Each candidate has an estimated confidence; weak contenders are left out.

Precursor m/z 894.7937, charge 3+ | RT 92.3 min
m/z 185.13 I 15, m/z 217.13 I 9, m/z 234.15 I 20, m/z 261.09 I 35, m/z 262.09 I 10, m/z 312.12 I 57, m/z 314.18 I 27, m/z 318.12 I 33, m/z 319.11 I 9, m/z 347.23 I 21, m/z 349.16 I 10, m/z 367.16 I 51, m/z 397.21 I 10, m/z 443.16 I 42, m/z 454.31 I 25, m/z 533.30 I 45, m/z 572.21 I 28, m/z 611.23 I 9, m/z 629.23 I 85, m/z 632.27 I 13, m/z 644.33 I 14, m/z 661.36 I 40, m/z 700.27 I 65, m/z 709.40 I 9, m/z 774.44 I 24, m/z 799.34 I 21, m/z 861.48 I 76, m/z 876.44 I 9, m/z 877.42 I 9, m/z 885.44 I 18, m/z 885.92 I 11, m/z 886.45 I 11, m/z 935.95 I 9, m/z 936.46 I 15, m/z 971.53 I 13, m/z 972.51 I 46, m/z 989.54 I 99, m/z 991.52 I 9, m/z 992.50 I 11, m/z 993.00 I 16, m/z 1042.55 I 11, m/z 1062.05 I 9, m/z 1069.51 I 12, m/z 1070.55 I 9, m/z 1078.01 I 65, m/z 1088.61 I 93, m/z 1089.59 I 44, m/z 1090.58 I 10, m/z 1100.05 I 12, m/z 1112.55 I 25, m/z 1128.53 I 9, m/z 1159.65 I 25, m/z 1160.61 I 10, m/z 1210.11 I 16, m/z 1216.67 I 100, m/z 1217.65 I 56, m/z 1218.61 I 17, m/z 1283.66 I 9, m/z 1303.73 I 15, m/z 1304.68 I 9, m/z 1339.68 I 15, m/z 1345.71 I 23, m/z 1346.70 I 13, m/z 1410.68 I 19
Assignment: LAELTPGFSGADIANIC[Carbamidomethyl]NEAALHAAR, 60%
Interpreted peaks: b2 at 185.13, b3 at 314.18, y7 at 709.40, y21-17^2+ at 1069.51, y21^2+ at 1078.01, y22^2+ at 1128.53, b24-18^2+ at 1210.11, y13 at 1410.68

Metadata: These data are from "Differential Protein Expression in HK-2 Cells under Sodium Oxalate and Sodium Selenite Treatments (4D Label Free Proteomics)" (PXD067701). The sample was prepared from Homo sapiens. Experimental condition: strain: HK-2; material: cells. Proteolysis was carried out with trypsin. The fragmentation method was HCD, and the measurements were made on Q Exactive.